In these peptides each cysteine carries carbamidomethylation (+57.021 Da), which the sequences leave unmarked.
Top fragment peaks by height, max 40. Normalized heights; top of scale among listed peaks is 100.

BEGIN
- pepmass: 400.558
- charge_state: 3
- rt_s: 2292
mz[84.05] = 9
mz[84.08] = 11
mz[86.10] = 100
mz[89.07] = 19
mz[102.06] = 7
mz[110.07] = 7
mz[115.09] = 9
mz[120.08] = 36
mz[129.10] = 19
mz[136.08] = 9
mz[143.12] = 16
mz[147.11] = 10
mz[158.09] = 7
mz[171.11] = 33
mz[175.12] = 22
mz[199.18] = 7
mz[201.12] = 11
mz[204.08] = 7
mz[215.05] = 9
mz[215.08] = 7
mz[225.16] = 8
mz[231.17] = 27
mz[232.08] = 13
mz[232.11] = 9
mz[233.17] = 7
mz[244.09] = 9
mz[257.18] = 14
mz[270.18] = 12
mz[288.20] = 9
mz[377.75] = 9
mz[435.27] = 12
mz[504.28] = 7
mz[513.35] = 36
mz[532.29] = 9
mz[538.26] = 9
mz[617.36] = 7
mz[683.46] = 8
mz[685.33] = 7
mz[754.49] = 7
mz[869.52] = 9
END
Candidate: ACVDAGLPIKR
Probability correct: 99%
Could also be: -
PTMs: only the fixed ones; Intensity explained: 54%; Cleavages seen: 6 of 10; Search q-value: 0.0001; Source protein: asparagine--tRNA ligase (GL50803_0014375, A8BTB7); Location: 488-498; Organism: Giardia intestinalis; Neutral mass: 1198.652 Da
Marked peaks: {"y(1)": 175.12, "y(4)": 513.35, "y(4)^2": 257.18, "y(6)": 683.46, "y(7)": 754.49, "y(7)^2": 377.75, "y(8)": 869.52, "y(8)^2": 435.27, "b(2)": 232.08, "y(1)-NH3": 158.09, "a(2)": 204.08, "int(GL-CO)": 143.12, "int(GL)": 171.11, "int(DAG)": 244.09, "imm(K-NH3)": 84.08, "imm(L/I)": 86.10}

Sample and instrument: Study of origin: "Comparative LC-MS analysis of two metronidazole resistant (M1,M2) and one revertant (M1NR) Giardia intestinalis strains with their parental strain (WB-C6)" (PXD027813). In terms of species, the sample is from Giardia lamblia ATCC 50803. Proteins were cut into peptides with trypsin. MS2 spectra: HCD, acquired on Q Exactive Plus.